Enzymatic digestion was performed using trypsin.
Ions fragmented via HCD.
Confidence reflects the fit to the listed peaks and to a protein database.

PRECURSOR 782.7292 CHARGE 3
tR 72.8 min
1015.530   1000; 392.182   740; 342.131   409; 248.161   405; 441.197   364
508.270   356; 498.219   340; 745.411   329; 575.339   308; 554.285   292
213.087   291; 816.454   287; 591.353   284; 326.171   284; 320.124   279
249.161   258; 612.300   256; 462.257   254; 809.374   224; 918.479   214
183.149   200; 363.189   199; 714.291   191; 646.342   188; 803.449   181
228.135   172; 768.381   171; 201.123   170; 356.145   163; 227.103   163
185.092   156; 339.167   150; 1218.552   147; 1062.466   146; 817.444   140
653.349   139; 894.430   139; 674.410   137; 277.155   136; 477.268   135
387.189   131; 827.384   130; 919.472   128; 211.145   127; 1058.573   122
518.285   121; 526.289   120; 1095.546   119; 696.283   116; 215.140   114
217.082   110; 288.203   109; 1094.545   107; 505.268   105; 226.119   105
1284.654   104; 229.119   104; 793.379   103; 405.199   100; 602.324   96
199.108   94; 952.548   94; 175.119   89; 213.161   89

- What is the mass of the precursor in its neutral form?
  With 1.00728 as the proton mass, (m/z − 1.00728) × 3 = 2345.166 Da.

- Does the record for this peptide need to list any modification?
  No reportable modification.

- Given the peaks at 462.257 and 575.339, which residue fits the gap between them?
  Subtraction gives 113.082, which matches the residue mass of leucine or isoleucine (L/I) (113.084).

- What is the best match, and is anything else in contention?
    LYDLPIDGDSELPDEVLVDTK [99%]

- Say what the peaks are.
  248.161 (y_2 +TK), 363.189 (y_3 +D), 462.257 (y_4 +V), 575.339 (y_5 +L), 674.410 (y_6 +V), 803.449 (y_7 +E), 918.479 (y_8 +D), 1015.530 (y_9 +P), 508.270 (y_9²⁺), 277.155 (b_2 +LY), 392.182 (b_3 +D), 505.268 (b_4 +L), 602.324 (b_5 +P), 1218.552 (b_11), 249.161 (a_2), 477.268 (a_4), 326.171 (internal DLP), 342.131 (internal PDE), 441.197 (internal PDEV), 498.219 (internal PIDGD), 554.285 (internal PDEVL), 653.349 (internal PDEVLV)

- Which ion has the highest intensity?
  It is y_9 at m/z 1015.530: the last 9 residues (PDEVLVDTK), charge 1+.